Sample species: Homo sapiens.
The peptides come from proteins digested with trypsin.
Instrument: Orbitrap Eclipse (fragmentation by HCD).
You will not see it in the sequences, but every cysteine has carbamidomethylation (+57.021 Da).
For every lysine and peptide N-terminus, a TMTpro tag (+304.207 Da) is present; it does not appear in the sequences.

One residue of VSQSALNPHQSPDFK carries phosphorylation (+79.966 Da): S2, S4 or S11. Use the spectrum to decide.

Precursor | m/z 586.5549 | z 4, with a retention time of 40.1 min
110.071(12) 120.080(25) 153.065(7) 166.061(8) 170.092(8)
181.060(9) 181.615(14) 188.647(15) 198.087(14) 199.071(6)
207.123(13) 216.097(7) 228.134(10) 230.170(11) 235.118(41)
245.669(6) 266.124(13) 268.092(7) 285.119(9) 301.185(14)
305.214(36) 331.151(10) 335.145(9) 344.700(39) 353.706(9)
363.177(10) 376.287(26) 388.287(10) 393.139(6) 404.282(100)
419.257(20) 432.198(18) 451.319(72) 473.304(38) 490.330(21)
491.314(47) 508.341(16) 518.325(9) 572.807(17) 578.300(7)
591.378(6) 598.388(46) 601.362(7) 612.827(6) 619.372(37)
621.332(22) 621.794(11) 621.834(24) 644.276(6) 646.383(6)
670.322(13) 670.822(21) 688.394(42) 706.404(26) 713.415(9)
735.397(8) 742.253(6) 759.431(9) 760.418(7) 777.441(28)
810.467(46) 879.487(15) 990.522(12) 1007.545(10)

With the modification on S11 there is a fit to y8++ at 670.322, b4+ at 706.404 and b5+ at 777.441; with it on S4 there is not. With the modification on S11 there is a fit to b2+ at 491.314, b3+ at 619.372 and b5+ at 777.441; with it on S2 there is not. The site turns out to be S11: VSQSALNPHQS(+79.97)PDFK.

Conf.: 0.99
Matched peaks:
* 110.071 = immonium H
* 120.080 = immonium F
* 198.087 = SQ-H2O internal
* 207.123 = PH-CO internal
* 216.097 = SQ internal
* 228.134 = LN internal
* 235.118 = PH internal
* 266.124 = HQ internal
* 305.214 = tag ion
* 363.177 = PHQ internal
* 376.287 = a1+
* 404.282 = b1+
* 451.319 = y1+
* 473.304 = b2-H2O+
* 491.314 = b2+
* 572.807 = y7-H3PO4++
* 591.378 = a3+
* 598.388 = y2+
* 601.362 = b3-H2O+
* 619.372 = b3+
* 621.332 = y8-H3PO4++
* 621.794 = y7++
* 621.834 = y8-H3PO4++ 13C
* 670.322 = y8++
* 670.822 = y8++ 13C
* 688.394 = b4-H2O+
* 706.404 = b4+
* 713.415 = y3+
* 742.253 = PHQS(+79.97)PD internal
* 759.431 = b5-H2O+
* 760.418 = b5-NH3+
* 777.441 = b5+
* 810.467 = y4+
* 879.487 = y5-H3PO4+
* 1007.545 = y6-H3PO4+